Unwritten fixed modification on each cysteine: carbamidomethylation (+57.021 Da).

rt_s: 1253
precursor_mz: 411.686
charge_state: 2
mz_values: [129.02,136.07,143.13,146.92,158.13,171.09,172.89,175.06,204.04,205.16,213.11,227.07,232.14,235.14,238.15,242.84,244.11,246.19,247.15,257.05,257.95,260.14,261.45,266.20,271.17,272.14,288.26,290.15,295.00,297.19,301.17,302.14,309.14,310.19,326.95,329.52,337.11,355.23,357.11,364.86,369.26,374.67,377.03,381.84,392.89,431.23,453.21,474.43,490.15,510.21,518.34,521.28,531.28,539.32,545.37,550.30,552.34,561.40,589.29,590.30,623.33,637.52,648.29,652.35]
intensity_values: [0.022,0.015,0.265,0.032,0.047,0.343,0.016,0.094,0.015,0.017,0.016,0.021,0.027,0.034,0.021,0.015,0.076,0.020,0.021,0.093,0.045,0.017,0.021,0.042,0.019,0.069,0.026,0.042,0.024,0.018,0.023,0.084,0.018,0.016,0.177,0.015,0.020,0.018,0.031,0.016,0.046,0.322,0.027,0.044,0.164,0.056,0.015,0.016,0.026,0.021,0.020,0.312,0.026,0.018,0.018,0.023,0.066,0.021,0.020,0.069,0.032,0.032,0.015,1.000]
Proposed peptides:
#1 AVMECGR: 98%
Molecular formula: C31H55N11O11S2
Calculated monoisotopic mass: 821.3524 Da
Bonds covered: 5 of 6
Precursor neutral mass: 821.357 Da
Residues whose order the peaks leave open: A1-V2
Interpreted peaks: 143.13 = a(2) | 158.13 = y(1)-NH3 | 171.09 = b(2) | 175.06 = y(1) | 232.14 = y(2) | 302.14 = b(3) | 326.95 = y(5)(2+) | 431.23 = b(4) | 521.28 = y(4) | 652.35 = y(5)

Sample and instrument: Source species: Leishmania donovani. Deep proteome profiling of Leishmania donovani HU3 promastigotes used for proteogenomic re-annotation of the genome, including new protein-coding genes, N-terminal extensions and post-translational modifications. A single cultured sample was digested by different procedures (S-Trap or in-gel, trypsin or chymotrypsin) and analysed by LC-MS/MS; there are no experimental groups. Experimental condition: strain: HU3; material: promastigote cells; time: mid-logarithmic growth phase; medium: RPMI with 10% fetal bovine serum and hemin. Protein cleavage by trypsin. Instrument: LTQ Orbitrap Velos. The fragment scans are low resolution (about ±0.5 m/z).